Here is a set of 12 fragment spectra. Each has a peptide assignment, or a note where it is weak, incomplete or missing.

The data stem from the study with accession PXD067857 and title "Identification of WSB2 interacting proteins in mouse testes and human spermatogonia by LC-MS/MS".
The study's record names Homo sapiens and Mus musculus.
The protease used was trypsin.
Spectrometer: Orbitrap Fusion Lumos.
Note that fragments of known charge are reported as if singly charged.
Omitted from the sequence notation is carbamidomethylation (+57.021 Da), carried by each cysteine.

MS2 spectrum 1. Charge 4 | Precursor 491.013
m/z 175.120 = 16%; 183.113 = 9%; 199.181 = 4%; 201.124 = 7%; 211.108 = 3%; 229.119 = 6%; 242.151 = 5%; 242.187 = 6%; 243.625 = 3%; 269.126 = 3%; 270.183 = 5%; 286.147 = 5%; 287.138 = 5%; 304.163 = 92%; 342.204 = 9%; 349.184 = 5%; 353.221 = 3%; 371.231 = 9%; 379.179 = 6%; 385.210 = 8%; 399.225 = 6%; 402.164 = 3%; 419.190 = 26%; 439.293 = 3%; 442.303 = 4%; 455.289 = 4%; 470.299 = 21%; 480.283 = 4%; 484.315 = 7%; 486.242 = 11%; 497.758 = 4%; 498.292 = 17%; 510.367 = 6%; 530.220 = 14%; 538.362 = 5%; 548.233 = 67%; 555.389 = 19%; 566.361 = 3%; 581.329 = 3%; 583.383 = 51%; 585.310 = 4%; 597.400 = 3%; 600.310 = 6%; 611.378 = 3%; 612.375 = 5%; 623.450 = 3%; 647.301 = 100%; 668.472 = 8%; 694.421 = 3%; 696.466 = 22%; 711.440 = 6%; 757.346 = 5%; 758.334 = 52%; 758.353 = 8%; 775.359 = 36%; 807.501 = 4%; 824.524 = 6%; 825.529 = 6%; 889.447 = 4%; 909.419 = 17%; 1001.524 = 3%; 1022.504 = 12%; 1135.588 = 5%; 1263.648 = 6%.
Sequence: NRDTLHGDIIQLVHSSR
Match probability: 0.90
Share of listed intensity explained: 10%
Peak labels:
ion	m/z
y1	175.120
y4++	243.625
y3	349.184
y4	486.242
y5	585.310
b5	600.310
b8	909.419
b9	1022.504
b10	1135.588
b11	1263.648

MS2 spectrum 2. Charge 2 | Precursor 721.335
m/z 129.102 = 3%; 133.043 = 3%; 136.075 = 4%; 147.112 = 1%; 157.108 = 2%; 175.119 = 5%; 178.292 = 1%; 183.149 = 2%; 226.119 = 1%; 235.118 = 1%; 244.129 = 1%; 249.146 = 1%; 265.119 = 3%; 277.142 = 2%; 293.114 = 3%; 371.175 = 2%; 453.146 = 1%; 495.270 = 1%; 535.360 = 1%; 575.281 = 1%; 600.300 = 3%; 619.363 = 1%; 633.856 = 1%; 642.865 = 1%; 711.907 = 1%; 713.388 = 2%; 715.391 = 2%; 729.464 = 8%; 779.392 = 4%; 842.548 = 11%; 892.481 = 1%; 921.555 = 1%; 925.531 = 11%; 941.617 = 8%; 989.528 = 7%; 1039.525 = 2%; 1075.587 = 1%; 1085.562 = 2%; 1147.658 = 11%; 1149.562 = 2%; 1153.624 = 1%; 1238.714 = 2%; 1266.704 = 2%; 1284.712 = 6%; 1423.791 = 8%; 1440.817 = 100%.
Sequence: YECPICLM[+15.9949]ALR
Match probability: 0.90
Share of listed intensity explained: 22%
Peak labels:
ion	m/z
immonium C(cam)	133.043
immonium Y	136.075
y1-H2O	157.108
y1	175.119
a2	265.119
b2	293.114
b3	453.146
y8++	495.270
y9++	575.281
y5	619.363
y6-CH4SO	715.391
y6	779.392
y7	892.481
y8-CH4SO	925.531
y8	989.528
y9-CH4SO	1085.562
y9	1149.562

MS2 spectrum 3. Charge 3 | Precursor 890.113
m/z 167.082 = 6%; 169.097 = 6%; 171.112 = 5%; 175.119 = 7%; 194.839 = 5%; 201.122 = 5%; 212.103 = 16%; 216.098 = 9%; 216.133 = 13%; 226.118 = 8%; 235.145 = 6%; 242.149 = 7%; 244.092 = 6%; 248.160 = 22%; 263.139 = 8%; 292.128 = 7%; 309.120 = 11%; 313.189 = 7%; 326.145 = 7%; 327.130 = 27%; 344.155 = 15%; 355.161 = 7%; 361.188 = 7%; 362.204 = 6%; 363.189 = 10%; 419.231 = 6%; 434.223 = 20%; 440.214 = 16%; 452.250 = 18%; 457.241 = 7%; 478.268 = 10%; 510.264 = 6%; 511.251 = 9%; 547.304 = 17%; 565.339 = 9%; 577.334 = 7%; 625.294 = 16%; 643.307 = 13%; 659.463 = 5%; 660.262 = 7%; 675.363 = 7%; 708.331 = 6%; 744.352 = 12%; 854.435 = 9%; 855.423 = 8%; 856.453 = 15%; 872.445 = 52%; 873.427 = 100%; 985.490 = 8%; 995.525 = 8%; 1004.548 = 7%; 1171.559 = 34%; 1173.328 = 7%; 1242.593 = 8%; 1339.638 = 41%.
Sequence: SKYVVALQDNPNPAGEESGFLSFAK
Match probability: 0.90
Share of listed intensity explained: 35%
Peak labels:
ion	m/z
y2-NH3	201.122
b2	216.133
int PAG	226.118
int SGF	292.128
int ALQ	313.189
int NPN	326.145
int DNP	327.130
int PAGE	355.161
b3-H2O	361.188
int YVV	362.204
y4	452.250
b4	478.268
y5	565.339
b5	577.334
y8	856.453
y9	985.490
b9	1004.548
y11	1171.559
y12	1242.593
y13	1339.638

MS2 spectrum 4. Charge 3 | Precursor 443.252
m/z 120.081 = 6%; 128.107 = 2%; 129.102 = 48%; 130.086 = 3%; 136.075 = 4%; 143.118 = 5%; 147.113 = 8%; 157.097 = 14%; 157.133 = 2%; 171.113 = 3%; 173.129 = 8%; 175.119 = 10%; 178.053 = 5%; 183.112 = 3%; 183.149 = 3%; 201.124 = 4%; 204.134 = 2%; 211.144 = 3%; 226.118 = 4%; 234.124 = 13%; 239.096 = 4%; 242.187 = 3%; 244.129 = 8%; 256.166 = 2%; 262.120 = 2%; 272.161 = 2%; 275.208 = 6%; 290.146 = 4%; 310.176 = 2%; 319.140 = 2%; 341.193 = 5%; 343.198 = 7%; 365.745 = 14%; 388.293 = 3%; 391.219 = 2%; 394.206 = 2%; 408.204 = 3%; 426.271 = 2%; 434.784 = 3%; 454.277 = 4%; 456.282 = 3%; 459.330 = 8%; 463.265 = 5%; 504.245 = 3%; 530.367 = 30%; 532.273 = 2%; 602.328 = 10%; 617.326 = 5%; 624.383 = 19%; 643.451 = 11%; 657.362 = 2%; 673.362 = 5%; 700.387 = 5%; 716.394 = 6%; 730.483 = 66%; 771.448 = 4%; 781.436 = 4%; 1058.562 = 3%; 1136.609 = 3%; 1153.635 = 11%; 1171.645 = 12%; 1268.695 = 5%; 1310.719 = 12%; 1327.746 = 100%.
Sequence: RLQLREELDR
Match probability: 0.90
Share of listed intensity explained: 27%; Species: Homo sapiens
Peak labels:
ion	m/z
y1	175.119
y2	290.146
y9+++	391.219
b7++	463.265
y4	532.273
y8	1058.562
b9-NH3	1136.609
b9	1153.635
y9	1171.645
parent	1327.746

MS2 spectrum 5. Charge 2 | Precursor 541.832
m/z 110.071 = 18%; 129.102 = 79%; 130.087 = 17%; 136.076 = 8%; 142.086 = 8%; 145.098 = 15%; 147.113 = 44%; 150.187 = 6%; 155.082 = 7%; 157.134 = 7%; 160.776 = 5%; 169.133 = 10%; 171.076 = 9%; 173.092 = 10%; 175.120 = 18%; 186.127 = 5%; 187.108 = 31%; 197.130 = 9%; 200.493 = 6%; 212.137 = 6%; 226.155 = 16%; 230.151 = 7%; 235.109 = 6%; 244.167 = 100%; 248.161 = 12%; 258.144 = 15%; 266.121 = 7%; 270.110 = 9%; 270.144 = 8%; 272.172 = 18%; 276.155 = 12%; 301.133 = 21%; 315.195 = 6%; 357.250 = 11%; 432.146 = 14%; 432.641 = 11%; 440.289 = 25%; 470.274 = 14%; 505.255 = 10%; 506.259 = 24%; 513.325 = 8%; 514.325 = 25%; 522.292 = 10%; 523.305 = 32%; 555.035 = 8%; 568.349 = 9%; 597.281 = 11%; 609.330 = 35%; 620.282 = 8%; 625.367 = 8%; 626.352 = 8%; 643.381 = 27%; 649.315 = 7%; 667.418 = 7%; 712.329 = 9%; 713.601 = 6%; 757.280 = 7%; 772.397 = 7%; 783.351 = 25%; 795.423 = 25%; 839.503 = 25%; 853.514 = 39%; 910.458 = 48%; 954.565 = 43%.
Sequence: KTSVVQPVPK
Match probability: 0.99
Share of listed intensity explained: 42%; Species: Mus musculus
Peak labels:
ion	m/z
y1-H2O	129.102
y1-NH3	130.087
y1	147.113
b2-H2O	212.137
y2-H2O	226.155
b2	230.151
y2	244.167
y4	440.289
y5	568.349
b6-H2O	625.367
b6-NH3	626.352
b6	643.381
y6	667.418
b8	839.503
y8	853.514
y9	954.565

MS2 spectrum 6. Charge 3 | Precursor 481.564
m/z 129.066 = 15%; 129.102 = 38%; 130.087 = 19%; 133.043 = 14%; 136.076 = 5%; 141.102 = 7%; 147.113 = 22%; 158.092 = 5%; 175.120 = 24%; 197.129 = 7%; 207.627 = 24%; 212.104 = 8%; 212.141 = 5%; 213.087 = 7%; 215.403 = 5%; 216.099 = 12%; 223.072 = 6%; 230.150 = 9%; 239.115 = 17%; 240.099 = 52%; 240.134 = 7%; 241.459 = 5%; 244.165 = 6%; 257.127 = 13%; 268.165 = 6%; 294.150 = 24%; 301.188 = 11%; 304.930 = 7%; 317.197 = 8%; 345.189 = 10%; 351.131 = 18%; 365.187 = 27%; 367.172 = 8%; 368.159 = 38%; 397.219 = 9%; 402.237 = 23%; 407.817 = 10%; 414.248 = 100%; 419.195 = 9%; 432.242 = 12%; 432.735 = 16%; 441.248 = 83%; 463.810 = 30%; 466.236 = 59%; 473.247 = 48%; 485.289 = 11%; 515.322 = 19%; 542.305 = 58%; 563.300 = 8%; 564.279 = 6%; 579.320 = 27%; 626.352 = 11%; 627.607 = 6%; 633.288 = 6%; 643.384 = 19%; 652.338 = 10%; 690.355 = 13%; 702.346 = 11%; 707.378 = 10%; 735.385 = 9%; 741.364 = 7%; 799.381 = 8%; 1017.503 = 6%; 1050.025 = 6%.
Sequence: SQKPDAGGCGAPAAR
Match probability: 0.99
Share of listed intensity explained: 33%; Species: Mus musculus
Peak labels:
ion	m/z
immonium C(cam)	133.043
y1-NH3	158.092
y1	175.120
y4++	207.627
b2	216.099
int APA	240.134
y3	317.197
y12+++	367.172
y4-NH3	397.219
y4	414.248
b4	441.248
y5	485.289
y6	542.305
y7	702.346
b8	741.364

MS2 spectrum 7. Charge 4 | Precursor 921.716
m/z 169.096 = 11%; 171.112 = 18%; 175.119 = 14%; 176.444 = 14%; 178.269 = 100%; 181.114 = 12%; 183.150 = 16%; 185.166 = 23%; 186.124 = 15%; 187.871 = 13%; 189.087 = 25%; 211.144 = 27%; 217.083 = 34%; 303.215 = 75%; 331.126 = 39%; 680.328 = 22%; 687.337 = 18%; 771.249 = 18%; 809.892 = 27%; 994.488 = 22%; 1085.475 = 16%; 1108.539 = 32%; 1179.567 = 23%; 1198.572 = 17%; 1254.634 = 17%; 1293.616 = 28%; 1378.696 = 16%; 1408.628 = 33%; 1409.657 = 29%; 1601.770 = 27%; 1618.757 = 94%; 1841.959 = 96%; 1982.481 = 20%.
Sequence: SENVAVLVDEPLIHATTYIPLDNANSNLMMDKR
Match probability: 0.90
Share of listed intensity explained: 56%; Species: Mus musculus
Peak labels:
ion	m/z
int VA	171.112
y1	175.119
int PL-CO	183.150
a2	189.087
int PL	211.144
b2	217.083
y2	303.215
b3	331.126
y5	680.328
y14++	809.892
y8	994.488
y9	1108.539
y10	1179.567
y11	1293.616
y12	1408.628
y14-NH3	1601.770
y14	1618.757

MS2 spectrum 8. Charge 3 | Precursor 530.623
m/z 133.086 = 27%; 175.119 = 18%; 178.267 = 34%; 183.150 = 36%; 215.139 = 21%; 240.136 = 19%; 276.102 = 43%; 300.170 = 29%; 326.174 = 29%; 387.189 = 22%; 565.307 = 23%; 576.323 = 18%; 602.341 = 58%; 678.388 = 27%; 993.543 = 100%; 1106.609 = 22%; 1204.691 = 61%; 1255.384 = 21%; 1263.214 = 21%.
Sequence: GDLTPLDSLIDFKR
Match probability: 0.90
Share of listed intensity explained: 46%
Peak labels:
ion	m/z
y1	175.119
int LT	215.139
b4	387.189
y4	565.307
y10++	602.341
y5	678.388
y8	993.543
y9	1106.609

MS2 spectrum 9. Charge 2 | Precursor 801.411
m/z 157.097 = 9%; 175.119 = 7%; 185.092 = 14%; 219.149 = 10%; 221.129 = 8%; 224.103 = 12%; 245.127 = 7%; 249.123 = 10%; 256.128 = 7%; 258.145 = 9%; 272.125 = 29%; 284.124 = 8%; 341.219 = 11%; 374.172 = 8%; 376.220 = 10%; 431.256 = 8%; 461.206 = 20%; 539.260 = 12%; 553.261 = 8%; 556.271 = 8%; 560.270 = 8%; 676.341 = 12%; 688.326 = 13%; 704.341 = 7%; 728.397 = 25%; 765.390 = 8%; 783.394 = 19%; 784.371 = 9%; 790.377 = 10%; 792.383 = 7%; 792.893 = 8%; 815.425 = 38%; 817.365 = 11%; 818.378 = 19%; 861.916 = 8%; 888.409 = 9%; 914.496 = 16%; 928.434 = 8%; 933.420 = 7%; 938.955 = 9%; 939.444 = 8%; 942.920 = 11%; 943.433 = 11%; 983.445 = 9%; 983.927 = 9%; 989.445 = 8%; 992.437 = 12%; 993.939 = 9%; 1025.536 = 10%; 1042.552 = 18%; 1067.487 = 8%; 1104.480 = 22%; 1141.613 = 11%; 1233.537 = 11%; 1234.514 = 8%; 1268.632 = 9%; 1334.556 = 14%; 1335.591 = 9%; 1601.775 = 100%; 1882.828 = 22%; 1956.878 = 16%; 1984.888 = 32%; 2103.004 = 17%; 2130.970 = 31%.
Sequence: SPFEVQVSPEAGVQK
Match probability: 0.95
Share of listed intensity explained: 24%; Species: Homo sapiens
Peak labels:
ion	m/z
a2	157.097
b2	185.092
y2-NH3	258.145
int PFE	374.172
y4	431.256
b4	461.206
b5	560.270
b6	688.326
y7	728.397
parent-NH3++	792.893
y8	815.425
y9	914.496
y10-NH3	1025.536
y10	1042.552
y11	1141.613

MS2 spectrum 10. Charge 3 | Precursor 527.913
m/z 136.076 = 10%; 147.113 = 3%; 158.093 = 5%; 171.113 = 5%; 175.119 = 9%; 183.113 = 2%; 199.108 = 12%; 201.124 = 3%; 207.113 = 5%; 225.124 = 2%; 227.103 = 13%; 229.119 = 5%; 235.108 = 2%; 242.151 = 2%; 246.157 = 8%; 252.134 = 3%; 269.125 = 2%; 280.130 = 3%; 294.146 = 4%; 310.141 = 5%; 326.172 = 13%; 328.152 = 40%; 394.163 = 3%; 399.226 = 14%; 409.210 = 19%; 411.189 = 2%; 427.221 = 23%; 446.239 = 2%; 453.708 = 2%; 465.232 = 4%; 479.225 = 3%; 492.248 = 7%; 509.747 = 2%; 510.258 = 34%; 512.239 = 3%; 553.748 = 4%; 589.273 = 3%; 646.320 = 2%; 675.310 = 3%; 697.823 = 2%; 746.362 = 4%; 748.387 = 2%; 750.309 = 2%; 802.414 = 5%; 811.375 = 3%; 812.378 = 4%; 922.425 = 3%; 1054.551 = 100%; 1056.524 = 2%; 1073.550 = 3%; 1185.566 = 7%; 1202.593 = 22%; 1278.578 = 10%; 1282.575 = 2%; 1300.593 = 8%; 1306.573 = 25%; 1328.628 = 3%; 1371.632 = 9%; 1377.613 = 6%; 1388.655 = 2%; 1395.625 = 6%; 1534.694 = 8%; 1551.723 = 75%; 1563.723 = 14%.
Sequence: no reliable match

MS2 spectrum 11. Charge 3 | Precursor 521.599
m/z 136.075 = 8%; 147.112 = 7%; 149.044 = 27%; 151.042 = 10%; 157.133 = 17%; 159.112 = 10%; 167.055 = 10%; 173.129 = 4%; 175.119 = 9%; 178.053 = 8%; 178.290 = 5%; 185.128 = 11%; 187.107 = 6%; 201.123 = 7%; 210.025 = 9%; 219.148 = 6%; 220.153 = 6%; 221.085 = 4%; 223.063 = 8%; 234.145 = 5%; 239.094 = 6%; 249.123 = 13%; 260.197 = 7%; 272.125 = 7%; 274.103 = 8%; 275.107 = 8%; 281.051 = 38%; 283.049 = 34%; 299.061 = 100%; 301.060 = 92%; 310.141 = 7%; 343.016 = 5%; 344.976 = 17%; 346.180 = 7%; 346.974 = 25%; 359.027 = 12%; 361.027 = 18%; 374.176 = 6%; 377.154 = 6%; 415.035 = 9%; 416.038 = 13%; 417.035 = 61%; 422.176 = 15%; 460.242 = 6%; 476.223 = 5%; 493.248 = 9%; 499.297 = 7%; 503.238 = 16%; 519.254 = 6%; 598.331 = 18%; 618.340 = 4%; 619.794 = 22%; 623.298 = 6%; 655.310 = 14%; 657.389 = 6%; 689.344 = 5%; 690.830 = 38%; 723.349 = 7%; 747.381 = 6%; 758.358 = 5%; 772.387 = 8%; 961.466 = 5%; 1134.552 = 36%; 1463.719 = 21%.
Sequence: VSLEPHQGPGTPESK
Match probability: 0.75
Peak labels:
ion	m/z
y1	147.112
a2	159.112
b2	187.107
y2	234.145
y4	460.242
b10-NH3++	493.248
y10++	519.254
y12-H2O++	623.298
y14-H2O++	723.349
y8	772.387
y11	1134.552
y14	1463.719

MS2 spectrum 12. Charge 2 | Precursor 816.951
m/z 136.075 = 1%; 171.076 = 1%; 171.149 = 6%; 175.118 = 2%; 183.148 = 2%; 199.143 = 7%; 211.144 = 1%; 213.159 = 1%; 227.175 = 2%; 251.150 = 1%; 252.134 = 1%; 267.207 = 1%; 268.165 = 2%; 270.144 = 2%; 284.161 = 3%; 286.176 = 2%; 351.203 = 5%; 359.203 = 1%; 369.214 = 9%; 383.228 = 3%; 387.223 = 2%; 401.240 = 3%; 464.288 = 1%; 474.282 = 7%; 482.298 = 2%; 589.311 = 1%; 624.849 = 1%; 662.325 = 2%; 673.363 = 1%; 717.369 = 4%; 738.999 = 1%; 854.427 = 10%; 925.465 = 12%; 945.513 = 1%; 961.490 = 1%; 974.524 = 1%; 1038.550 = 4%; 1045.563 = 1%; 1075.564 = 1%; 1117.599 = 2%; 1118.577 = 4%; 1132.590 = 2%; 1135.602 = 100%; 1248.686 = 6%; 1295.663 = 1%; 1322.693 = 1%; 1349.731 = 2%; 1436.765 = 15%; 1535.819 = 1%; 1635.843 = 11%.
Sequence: unknown